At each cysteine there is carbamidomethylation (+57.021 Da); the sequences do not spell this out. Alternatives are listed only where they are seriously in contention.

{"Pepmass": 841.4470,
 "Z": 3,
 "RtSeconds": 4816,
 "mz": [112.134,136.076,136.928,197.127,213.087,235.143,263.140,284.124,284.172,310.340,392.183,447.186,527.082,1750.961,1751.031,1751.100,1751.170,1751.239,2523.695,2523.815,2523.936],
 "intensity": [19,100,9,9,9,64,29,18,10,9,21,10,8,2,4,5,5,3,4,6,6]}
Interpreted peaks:
| m/z | ion |
|---|---|
| 284.17 | y2 +HK |
| 263.14 | b2 +YV |
| 392.18 | b3 +E |
| 235.14 | a2 |
| 213.09 | internal-PD |
| 284.12 | internal-PDA |
| 447.19 | internal-PDAY |
| 136.08 | imm. Y |
Leading candidate: YVELPDAYLSVVEALTAAGIYHK, probability 0.60

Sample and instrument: Recorded for this sample: organism: Treponema pedis; material: cell pellet. Enzyme used for proteolysis: trypsin. Run on Q Exactive.